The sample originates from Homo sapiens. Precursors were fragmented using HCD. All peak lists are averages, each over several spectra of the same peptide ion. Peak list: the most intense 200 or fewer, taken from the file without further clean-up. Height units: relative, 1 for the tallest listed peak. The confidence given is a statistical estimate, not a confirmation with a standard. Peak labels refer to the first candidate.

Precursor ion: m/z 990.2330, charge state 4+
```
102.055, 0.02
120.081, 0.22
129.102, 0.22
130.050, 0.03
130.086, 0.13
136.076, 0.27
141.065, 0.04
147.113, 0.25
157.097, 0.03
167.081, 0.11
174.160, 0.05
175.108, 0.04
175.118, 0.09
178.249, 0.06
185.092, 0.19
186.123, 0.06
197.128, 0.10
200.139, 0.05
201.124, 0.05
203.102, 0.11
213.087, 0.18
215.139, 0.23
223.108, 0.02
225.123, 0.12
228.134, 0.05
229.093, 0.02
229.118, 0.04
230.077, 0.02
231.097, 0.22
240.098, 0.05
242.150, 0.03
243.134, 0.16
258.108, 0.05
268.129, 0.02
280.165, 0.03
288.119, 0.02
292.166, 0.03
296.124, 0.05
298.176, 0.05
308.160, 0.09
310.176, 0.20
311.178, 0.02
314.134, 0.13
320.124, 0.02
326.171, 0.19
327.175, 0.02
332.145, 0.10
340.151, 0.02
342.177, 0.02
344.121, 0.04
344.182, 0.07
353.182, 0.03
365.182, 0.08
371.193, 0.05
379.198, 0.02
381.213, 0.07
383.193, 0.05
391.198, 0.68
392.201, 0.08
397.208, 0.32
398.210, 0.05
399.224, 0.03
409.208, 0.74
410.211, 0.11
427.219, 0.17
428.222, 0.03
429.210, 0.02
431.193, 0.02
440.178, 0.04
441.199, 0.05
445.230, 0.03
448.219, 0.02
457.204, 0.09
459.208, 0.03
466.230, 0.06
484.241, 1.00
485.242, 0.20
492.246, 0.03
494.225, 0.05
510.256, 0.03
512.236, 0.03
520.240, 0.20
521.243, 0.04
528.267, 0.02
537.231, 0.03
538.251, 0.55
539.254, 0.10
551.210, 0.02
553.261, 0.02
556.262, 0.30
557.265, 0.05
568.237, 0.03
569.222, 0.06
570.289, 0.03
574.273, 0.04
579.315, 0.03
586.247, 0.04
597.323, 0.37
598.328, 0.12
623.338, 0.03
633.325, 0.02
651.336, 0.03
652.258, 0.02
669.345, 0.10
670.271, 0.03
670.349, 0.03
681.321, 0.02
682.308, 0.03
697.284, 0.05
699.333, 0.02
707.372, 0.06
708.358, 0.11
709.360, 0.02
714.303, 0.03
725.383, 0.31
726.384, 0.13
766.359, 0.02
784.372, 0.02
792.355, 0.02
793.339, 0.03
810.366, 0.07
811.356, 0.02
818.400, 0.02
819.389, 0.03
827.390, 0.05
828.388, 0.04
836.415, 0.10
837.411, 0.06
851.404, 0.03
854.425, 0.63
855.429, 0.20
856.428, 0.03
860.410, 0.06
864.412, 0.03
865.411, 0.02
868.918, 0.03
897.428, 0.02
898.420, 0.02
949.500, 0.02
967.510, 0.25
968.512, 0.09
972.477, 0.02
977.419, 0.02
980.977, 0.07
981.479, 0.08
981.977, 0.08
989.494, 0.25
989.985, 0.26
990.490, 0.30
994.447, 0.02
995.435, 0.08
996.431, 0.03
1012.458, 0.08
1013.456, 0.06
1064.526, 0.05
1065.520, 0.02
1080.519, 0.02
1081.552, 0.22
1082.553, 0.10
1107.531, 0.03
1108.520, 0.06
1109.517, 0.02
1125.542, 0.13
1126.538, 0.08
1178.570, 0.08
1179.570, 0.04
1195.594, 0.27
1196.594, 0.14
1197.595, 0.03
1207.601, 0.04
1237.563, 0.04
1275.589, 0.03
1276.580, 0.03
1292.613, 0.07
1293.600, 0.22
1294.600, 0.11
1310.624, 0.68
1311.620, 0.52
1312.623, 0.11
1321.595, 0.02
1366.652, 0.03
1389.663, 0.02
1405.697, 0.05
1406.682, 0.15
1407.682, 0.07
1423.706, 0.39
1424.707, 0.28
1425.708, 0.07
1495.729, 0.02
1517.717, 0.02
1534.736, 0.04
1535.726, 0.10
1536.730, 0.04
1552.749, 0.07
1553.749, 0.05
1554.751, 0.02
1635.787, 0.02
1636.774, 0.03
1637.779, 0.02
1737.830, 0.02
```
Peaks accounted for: 484.24 y4, 1310.62 y11, 854.43 y7, 1311.62 y11 isotope, 1423.71 y12, 597.32 y5, 397.21 y3, 725.38 y6, 1424.71 y12 isotope, 136.08 immonium Y, 1195.59 y10, 967.51 y8, 147.11 y1, 215.14 int(LT), 231.10 int(TE), 1081.55 y9, 1293.60 y11-17, 120.08 immonium F, 129.10 y1-18, 310.18 y2, 485.24 int(NIEQ), 855.43 y7 isotope, 185.09 int(TT-18), 326.17 int(ELT-18), 213.09 int(TE-18), 243.13 int(EL), 1406.68 y12-17, 1196.59 y10 isotope, 130.09 y1-17, 314.13 int(TTE-18), 726.38 y6 isotope, 598.33 y5 isotope, 225.12 int(EL-18), 203.10 int(TT), 708.36 y6-17, 1294.60 y11-17 isotope, 1312.62 y11 2nd isotope, 1082.55 y9 isotope, 836.42 y7-18, 1535.73 y13-17, 197.13 int(LT-18), 332.15 int(TTE), 457.20 int(IDNN), 968.51 y8 isotope, 1178.57 y10-17, 1552.75 y13, 344.18 int(ELT), 1407.68 y12-17 isotope, 1292.61 y11-18, 1425.71 y12 2nd isotope, 837.41 y7-18 isotope, 466.23 y4-18, 707.37 y6-18, 1064.53 y9-17, 1553.75 y13 isotope, 1405.70 y12-18, 228.13 int(NI), 258.11 b2, 201.12 int(IS), 398.21 y3 isotope, 371.19 int(IEQ), 240.10 b2-18, 200.14 int(NI-28), 175.11 int(TT-28), 1179.57 y10-17 isotope, 1536.73 y13-17 isotope, 1534.74 y13-18, 229.12 int(ID), 344.12 int(DNN), 868.92 y15-18(2+), 445.23 int(ELTT), 242.15 int(QI), 1197.60 y10 2nd isotope, 1636.77 y14-17, 459.21 int(TEID), 856.43 y7 2nd isotope, 353.18 int(IEQ-18), 579.32 y5-18, 292.17 y2-18, 972.48 b16-18(2+), 1737.83 b29(2+), 230.08 int(DN), 342.18 int(NNI), 102.06 a1, 1065.52 y9-17 isotope, 818.40 y14-18(2+), 709.36 y6-17 isotope, 1635.79 y14-18, 379.20 y3-18, 327.18 int(ELT-18) isotope, 949.50 y8-18, 229.09 int(NN), 311.18 y2 isotope, 1637.78 y14-17 isotope, 1554.75 y13 2nd isotope
Top candidate: EQNRKDAEAWFNEKSKELTTEIDNNIEQISSYK
Posterior probability: 90%
Monoisotopic mass: 3956.9028 Da
Share of listed intensity explained: 62%
Cleavages seen: 14 of 32
Species: Homo sapiens
Stretches of unproven order: E1-Q2, N3-T20